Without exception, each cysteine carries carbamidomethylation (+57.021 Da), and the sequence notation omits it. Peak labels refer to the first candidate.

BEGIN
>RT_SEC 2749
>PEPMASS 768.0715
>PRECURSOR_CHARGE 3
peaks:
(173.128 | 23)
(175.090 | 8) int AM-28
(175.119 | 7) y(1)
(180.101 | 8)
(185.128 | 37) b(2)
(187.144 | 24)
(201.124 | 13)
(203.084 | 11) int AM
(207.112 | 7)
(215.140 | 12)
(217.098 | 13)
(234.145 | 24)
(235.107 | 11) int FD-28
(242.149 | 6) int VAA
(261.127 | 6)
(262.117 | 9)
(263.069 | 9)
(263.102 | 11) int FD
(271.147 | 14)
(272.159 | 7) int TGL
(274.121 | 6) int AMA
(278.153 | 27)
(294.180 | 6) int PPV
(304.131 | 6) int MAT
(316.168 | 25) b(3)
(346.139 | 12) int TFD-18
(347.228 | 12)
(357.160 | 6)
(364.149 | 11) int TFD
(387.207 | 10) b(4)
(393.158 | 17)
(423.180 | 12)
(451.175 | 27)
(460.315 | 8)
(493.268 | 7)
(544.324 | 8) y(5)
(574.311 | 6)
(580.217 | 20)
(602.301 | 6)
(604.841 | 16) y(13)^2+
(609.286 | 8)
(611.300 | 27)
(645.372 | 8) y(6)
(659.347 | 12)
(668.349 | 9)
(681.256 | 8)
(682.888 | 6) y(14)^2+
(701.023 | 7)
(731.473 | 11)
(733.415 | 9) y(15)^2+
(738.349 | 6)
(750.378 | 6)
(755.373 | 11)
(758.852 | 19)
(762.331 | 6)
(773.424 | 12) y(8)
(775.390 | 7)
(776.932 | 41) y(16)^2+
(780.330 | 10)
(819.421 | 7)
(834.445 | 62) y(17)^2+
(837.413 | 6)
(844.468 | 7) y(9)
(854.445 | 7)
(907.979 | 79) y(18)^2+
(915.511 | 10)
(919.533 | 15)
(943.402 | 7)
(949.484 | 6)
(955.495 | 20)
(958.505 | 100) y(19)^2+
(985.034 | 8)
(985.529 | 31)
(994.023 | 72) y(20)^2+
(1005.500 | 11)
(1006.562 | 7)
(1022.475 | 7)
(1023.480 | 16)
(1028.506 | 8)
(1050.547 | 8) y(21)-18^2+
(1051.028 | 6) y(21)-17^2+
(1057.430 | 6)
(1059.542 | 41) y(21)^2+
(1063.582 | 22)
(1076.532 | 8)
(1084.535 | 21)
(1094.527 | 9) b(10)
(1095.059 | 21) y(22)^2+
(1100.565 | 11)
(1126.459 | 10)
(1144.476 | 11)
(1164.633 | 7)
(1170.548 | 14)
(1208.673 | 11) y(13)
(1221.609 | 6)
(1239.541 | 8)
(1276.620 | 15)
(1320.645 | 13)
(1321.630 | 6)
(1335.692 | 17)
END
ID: IAMATFDSTRPPVAAGATGLAQR (99%)
Monoisotopic mass: 2301.1899 Da
Precursor error: +1.2 ppm
Matched intensity: 46%
Bond coverage: 15 of 22
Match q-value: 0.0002
Source protein: Medium-chain specific acyl-CoA dehydrogenase, mitochondrial (PSYICH_LOCUS7886, A0A9P0G9H5)
Protein positions: 270-292
Residues the ladder does not order: P11-A14, G16-A17, G19-Q22

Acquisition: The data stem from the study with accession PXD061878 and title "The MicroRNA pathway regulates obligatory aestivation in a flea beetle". Source organism: Psylliodes chrysocephalus. Experimental condition: material: whole body, adult females (pool of 4). Proteolysis was carried out with trypsin. Instrument: Q Exactive, HCD.